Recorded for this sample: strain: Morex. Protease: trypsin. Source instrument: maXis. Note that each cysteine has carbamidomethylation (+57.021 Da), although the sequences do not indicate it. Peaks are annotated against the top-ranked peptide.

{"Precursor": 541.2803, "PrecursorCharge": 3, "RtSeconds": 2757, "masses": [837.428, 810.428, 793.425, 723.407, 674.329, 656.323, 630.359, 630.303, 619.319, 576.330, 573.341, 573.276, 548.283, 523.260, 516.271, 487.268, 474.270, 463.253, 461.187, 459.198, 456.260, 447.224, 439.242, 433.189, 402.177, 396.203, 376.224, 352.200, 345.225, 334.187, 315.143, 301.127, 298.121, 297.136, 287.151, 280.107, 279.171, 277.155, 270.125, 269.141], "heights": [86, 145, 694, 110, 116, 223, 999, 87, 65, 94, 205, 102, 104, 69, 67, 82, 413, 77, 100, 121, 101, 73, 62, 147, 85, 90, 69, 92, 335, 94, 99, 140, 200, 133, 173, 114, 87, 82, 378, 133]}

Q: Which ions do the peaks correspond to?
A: internal-YL at 277.155 | a(2) at 287.151 | b(2)-H2O at 297.136 | b(2)-NH3 at 298.121 | b(2) at 315.143 | internal-LTH-H2O at 334.187 | y(3) at 345.225 | internal-LTH at 352.200 | internal-THY at 402.177 | y(4)-H2O at 456.260 | internal-THYG at 459.198 | b(3)-NH3 at 461.187 | y(4) at 474.270 | y(9)++ at 516.271 | b(4)-H2O at 573.276 | y(5) at 573.341 | b(10)-H2O++ at 630.303 | y(6) at 630.359 | b(5)-H2O at 674.329 | y(7) at 793.425

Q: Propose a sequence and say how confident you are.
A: QWYLTHYGVEIGR 99%